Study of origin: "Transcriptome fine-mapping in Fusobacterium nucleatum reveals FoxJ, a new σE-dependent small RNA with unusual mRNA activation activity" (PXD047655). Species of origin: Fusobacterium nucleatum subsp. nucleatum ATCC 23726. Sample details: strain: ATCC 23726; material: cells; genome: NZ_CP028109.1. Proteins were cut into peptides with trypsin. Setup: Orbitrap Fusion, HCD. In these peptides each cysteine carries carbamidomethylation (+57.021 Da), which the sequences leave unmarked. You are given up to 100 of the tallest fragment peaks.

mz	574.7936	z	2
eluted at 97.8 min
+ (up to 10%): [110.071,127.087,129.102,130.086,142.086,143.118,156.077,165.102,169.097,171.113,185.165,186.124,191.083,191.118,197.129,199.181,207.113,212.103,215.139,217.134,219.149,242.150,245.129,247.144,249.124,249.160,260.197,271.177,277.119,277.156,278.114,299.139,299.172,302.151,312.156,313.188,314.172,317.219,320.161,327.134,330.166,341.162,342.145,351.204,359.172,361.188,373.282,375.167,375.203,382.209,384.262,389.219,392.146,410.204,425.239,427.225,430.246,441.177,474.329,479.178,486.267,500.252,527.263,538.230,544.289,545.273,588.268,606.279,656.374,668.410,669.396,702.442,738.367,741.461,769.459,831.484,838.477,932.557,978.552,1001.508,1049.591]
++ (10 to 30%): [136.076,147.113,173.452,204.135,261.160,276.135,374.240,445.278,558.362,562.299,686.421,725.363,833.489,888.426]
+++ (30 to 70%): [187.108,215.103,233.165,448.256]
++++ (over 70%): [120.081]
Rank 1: FLYYNPFGK
Probability correct: 99%
Other candidates: none in contention
PTMs: none | Theoretical neutral mass: 1147.5702 Da | Intensity explained: 58% | Backbone bonds with an ion: 8 of 8 | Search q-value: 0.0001 | Protein match: Phosphatidylserine decarboxylase proenzyme (psd, Q8RGF2) | Residues: 29-37 | Protein's organism: Fusobacterium nucleatum | Measured neutral mass: 1147.573 Da | Order not shown by the fragments: none
Peaks accounted for: 147.11 (y1) | 204.14 (y2) | 351.20 (y3) | 448.26 (y4) | 562.30 (y5) | 725.36 (y6) | 888.43 (y7) | 1001.51 (y8) | 261.16 (b2) | 129.10 (y1-H2O) | 130.09 (y1-NH3) | 186.12 (y2-H2O) | 187.11 (y2-NH3) | 430.25 (y4-H2O) | 545.27 (y5-NH3) | 233.17 (a2) | 212.10 (int(NP)) | 217.13 (int(PF-CO)) | 245.13 (int(PF)) | 249.16 (int(LY-CO)) | 277.16 (int(LY)) | 278.11 (int(YN)) | 299.14 (int(YY-CO)) | 302.15 (int(PFG)) | 327.13 (int(YY)) | 359.17 (int(NPF)) | 375.17 (int(YNP)) | 441.18 (int(YYN)) | 538.23 (int(YYNP)) | 120.08 (immonium F) | 136.08 (immonium Y)
Probably mixed in: DVVFQLAGGIK (2+), giving 215.10 (b2) | 260.20 (y2) | 314.17 (b3) | 317.22 (y3) | 374.24 (y4) | 445.28 (y5) | 558.36 (y6) | 686.42 (y7) | 833.49 (y8) | 932.56 (y9)